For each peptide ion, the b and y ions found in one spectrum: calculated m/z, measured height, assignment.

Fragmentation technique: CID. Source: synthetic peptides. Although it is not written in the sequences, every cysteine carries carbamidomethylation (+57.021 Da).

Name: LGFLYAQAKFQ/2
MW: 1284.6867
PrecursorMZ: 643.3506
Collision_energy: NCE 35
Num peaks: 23
294.145 38 y2
318.181 31 b3
422.240 38 y3
428.222 2 y7^2+
431.265 16 b4
484.764 3 y8^2+
493.277 43 y4
496.782 4 b9^2+
558.298 19 y9^2+
570.316 14 b10^2+
586.809 9 y10^2+
594.329 36 b5
621.336 67 y5
665.366 20 b6
692.373 100 y6
793.424 26 b7
855.436 96 y7
864.461 33 b8
968.520 18 y8
992.556 53 b9
1115.588 2 y9
1139.625 55 b10
1172.610 1 y10

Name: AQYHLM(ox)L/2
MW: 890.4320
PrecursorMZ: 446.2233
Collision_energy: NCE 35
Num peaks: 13
132.102 5 y1
200.103 32 b2
279.137 8 y2
363.166 9 b3
380.676 86 b6^2+
392.221 8 y3
410.705 12 y6^2+
500.225 7 b4
529.280 7 y4
613.309 11 b5
692.344 100 y5
760.345 41 b6
820.402 1 y6

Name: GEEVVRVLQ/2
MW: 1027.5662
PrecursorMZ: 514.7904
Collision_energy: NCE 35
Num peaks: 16
147.076 9 y1
187.071 19 b2
260.160 25 y2
316.114 18 b3
359.229 11 y3
385.214 2 b7^2+
415.182 32 b4
421.758 16 y7^2+
441.756 21 b8^2+
486.280 17 y8^2+
614.398 55 y5
670.352 19 b6
713.467 22 y6
769.420 32 b7
842.509 15 y7
882.504 100 b8

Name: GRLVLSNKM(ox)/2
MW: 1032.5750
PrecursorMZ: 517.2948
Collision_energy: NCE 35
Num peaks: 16
166.053 22 y1
214.130 5 b2
294.148 12 y2
313.703 20 b6^2+
327.214 8 b3
408.191 10 y3
426.282 100 b4
434.772 12 b8^2+
495.223 25 y4
539.366 83 b5
608.307 20 y5
626.398 38 b6
707.376 5 y6
740.441 67 b7
820.460 5 y7
868.536 88 b8

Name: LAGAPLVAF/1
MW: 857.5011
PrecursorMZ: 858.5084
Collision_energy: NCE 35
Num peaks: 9
313.187 1 b4
410.240 4 b5
523.324 17 b6
546.329 54 y5
617.366 3 y6
622.392 100 b7
674.387 9 y7
693.429 72 b8
745.424 7 y8